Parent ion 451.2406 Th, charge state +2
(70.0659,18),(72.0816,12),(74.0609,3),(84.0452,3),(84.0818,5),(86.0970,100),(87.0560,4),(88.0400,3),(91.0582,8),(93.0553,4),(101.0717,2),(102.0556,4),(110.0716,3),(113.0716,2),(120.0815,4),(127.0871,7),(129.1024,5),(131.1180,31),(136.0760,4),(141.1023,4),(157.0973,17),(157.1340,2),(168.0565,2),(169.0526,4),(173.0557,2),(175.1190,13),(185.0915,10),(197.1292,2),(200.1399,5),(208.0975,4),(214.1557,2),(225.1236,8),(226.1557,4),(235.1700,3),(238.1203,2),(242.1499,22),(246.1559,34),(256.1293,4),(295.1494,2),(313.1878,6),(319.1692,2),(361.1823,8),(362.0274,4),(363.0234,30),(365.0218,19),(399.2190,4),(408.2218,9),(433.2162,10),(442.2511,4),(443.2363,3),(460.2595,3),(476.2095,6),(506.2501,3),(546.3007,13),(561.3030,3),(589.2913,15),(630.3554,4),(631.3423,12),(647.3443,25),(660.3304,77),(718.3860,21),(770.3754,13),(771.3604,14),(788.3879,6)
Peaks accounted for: 175.12 (y1 +R), 246.16 (y2 +A), 361.18 (y3 +D), 476.21 (y4 +D), 589.29 (y5 +L), 295.15 (y5++), 660.33 (y6 +A), 788.39 (y7 +Q), 242.15 (b2 +LQ), 313.19 (b3 +A), 770.38 (y7-H2O), 771.36 (y7-NH3), 225.12 (b2-NH3), 214.16 (a2), 84.05 (imm. Q-NH3), 86.10 (imm. L/I), 88.04 (imm. D), 101.07 (imm. Q)
Candidates:
* LQALDDAR | 99%
PTMs: none

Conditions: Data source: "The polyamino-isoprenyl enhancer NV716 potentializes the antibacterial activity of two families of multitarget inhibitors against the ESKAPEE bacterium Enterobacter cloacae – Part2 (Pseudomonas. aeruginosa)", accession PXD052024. Biological source: Pseudomonas aeruginosa BWHPSA046. Conditions of this sample: strain: PAO1; material: total cell lysate; extract: streptavidin enrichment of desthiobiotin-clicked proteins. Proteolysis: trypsin. Spectra were acquired on Q Exactive Plus. The peak lists were processed by MaxQuant, which moves fragments of known charge to their 1+ m/z.